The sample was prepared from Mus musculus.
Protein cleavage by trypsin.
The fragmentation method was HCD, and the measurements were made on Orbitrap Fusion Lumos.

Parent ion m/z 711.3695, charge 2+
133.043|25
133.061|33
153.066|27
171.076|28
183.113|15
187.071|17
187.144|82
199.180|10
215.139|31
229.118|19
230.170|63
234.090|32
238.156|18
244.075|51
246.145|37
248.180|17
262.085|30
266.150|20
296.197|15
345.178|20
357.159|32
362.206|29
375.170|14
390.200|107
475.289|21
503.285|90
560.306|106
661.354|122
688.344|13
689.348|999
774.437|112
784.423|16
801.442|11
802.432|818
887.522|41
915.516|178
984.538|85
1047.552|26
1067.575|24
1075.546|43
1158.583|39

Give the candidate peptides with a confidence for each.
[TMT6plex]-C[Carbamidomethyl]LGELIC[Carbamidomethyl]TLN, near certain, 99%

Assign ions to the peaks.
133.043 is immonium C(cam), 133.061 is y1, 187.071 is GE internal, 187.144 is TL-CO internal, 215.139 is TL internal, 229.118 is y2-NH3, 230.170 is cleaved tag, 234.090 is C[Carbamidomethyl]T-CO internal, 244.075 is C[Carbamidomethyl]T-H2O internal, 246.145 is y2, 262.085 is C[Carbamidomethyl]T internal, 357.159 is IC[Carbamidomethyl]T-H2O internal, 362.206 is a1, 375.170 is IC[Carbamidomethyl]T internal, 390.200 is b1, 475.289 is a2, 503.285 is b2, 560.306 is b3, 661.354 is a4, 689.348 is b4, 774.437 is a5, 784.423 is b5-H2O, 802.432 is b5, 887.522 is a6, 915.516 is b6, 1047.552 is a7, 1075.546 is b7, 1158.583 is b8-H2O

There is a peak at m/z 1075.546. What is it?
m/z 1075.546, ion b7, the first 7 residues (CLGELIC), charge 1+.

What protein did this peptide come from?
Triosephosphate isomerase (Tpi1, P17751), residues 21 to 30.